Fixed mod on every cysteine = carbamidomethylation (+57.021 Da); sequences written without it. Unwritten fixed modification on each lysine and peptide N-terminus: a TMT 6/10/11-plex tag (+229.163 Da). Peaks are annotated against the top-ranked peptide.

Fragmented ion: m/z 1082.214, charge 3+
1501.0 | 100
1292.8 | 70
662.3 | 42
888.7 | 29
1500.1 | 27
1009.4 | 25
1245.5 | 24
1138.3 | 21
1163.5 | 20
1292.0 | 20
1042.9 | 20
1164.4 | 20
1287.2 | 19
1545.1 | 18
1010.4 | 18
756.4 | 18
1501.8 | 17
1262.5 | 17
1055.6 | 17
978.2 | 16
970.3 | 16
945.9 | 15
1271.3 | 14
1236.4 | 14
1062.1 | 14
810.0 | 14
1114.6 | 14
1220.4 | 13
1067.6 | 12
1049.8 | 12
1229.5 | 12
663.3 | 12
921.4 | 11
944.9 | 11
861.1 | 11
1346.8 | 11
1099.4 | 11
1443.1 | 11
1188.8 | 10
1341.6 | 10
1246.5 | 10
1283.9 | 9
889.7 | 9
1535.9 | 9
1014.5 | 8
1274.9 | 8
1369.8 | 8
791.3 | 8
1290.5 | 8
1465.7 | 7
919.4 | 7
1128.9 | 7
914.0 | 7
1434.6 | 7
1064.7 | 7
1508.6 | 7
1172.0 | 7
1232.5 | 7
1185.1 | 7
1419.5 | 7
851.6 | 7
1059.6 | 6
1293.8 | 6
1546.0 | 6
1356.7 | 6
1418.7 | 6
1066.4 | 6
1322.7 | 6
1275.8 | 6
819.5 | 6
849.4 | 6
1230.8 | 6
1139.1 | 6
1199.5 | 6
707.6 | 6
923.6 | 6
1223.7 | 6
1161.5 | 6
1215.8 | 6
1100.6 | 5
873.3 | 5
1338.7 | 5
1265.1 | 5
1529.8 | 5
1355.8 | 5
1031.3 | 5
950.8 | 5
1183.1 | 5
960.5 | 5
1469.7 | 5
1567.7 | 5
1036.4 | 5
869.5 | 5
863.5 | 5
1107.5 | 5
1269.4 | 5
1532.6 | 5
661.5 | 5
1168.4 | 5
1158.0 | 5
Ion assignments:
662.3  b4
888.7  b12^2
1500.1  b22^2
1009.4  b14^2
1245.5  b18^2
1138.3  b16^2
1163.5  y17^2
1292.0  y20^2
1042.9  y15^2
756.4  y6
978.2  y14^2
663.3  b4+i
944.9  b13^2
1099.4  y9
1443.1  b21^2
1188.8  b17^2
1535.9  b23^2
1014.5  b8-H2O
1290.5  b10
919.4  b7
914.0  y13^2
1419.5  b11+i
1356.7  y11
1418.7  b11
1161.5  b9
1100.6  y9+i
1338.7  y11-H2O
1469.7  y12
869.5  y7
Proposed sequence: STEDGAELEEQKLQEETITFFDAR
Est. probability: 99%
Modifications: only the fixed ones | Calculated monoisotopic mass: 3243.6189 Da | Share of listed intensity explained: 34% | Taxon: Homo sapiens

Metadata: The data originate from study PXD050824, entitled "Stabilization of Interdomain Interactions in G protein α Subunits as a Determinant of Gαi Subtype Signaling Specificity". The sample was sourced from Homo sapiens. Enzyme: trypsin. Acquisition: CID on Orbitrap Fusion. Fragment m/z values are accurate only to about 0.5.